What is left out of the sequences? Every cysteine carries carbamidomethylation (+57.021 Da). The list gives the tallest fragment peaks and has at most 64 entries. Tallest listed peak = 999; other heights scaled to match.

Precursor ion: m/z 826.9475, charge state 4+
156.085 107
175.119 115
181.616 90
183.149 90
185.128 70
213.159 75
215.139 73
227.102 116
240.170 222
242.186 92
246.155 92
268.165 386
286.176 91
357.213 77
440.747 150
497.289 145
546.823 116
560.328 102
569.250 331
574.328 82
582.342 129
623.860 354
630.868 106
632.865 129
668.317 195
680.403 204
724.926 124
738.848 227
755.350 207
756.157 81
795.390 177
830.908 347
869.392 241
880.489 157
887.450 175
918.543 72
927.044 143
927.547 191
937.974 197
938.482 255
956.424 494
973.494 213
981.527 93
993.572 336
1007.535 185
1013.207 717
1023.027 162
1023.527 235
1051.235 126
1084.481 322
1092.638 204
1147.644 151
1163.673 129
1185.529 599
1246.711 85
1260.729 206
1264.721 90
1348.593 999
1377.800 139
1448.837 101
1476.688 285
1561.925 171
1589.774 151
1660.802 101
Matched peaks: [(175.119, "y1 +R"), (246.155, "y2 +A"), (569.250, "y4 +CY"), (668.317, "y5 +V"), (755.350, "y6 +S"), (869.392, "y7 +N"), (956.424, "y8 +S"), (1084.481, "y9 +Q"), (1185.529, "y10 +T"), (1348.593, "y11 +Y"), (1476.688, "y12 +K"), (738.848, "y12^2"), (1589.774, "y13 +L"), (795.390, "y13^2"), (1660.802, "y14 +A"), (830.908, "y14^2"), (887.450, "y15^2 +I"), (937.974, "y16^2 +T"), (973.494, "y17^2 +A"), (1023.027, "y18^2 +V"), (1013.207, "y27^3"), (268.165, "b3 +GPL"), (1147.644, "b11"), (574.328, "b11^2"), (1260.729, "b12 +I"), (630.868, "b12^2"), (680.403, "b13^2 +V"), (240.170, "a3"), (185.128, "internal IA"), (213.159, "internal IV"), (215.139, "internal TI"), (227.102, "internal PE"), (242.186, "internal LK"), (286.176, "internal ATI"), (357.213, "internal ATIA"), (938.482, "y16^2 M+1"), (1023.527, "y18^2 M+1")]
Peptide candidates:
1. GPLPEVAVRDLIVATIALKYTQSNSVCYAR | 99%
Mods: only the fixed ones | Theoretical neutral mass: 3303.7649 Da | Precursor error: -1.2 ppm | Share of listed intensity explained: 70% | Bonds covered: 19 of 29 | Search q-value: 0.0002 | Precursor neutral mass: 3303.761 Da | Residues the ladder does not order: G1-L3, P4-L11, C27-Y28

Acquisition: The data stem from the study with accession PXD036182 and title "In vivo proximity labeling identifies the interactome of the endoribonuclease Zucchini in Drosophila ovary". The sample comes from Drosophila melanogaster. Recorded for this sample: material: ovary; extract: streptavidin-enriched biotinylated peptides. Cleavage enzyme: trypsin. Precursors were fragmented using HCD; instrument: Orbitrap Eclipse.